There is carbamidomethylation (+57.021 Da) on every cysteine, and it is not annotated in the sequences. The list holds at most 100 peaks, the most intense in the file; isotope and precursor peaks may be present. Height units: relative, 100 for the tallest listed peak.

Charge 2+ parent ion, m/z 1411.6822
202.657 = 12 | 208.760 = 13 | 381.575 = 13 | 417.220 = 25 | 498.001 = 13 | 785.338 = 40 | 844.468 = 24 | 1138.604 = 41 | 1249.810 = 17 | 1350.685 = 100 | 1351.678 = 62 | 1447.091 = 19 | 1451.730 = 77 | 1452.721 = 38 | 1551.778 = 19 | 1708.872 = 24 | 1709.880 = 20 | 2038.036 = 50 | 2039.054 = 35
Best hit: SSGGGGDPAVSLEGTVTPDFFNSILNQR
Reliability: 0.90
Could also be: nothing close
Mods: none | Formula: C121H188N34O44 | Calculated mass: 2821.3519 Da | Error: -0.7 ppm | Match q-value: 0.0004 | Precursor neutral mass: 2821.350 Da | Order not shown by the fragments: S1-V10, S11-E13, G14-V16, P18-D19, N22-L25, N26-R28
Ions assigned:
* 417.220 = y3
* 785.338 = b10
* 844.468 = y7
* 1138.604 = y9
* 1350.685 = y11
* 1351.678 = y11 iso1
* 1451.730 = y12
* 1452.721 = y12 iso1
* 1708.872 = y15
* 1709.880 = y15 iso1
* 2038.036 = y18
* 2039.054 = y18 iso1

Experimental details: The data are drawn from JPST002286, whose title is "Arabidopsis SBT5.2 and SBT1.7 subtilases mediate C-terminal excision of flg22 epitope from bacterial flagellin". Sample conditions: organism: Arabidopsis thaliana; strain: Columbia; material: native 2D gel piece of submerged culture medium; genotype: wild type; medium: B5 liquid medium with 1% sucrose; extract: in-gel Lys-C/trypsin digest. Digestion was done with trypsin. Fragmentation: HCD; instrument: Q Exactive.